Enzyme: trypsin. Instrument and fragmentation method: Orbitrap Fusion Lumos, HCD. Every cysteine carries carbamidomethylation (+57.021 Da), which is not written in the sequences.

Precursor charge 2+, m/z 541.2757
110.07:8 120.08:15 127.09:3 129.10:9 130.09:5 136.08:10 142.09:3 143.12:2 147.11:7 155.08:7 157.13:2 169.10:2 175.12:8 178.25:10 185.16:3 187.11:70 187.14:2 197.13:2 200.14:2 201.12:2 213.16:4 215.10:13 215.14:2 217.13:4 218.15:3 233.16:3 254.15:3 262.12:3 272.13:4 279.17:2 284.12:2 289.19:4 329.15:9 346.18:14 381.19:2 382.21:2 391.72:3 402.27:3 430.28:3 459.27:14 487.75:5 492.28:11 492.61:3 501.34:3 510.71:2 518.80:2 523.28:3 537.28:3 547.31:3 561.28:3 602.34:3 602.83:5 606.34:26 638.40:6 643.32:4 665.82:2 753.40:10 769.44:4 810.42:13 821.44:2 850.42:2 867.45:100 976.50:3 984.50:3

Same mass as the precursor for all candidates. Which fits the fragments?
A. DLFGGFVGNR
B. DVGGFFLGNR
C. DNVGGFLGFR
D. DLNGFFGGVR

Result: B, DVGGFFLGNR.

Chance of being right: 0.99
Fragment ions: immonium F 120.08, y1 175.12, a2 187.11, b2 215.10, internal-GGF 262.12, b3 272.13, b4 329.15, y3 346.18, y4 459.27, y5 606.34, y6 753.40, y7 810.42, y8-NH3 850.42, y8 867.45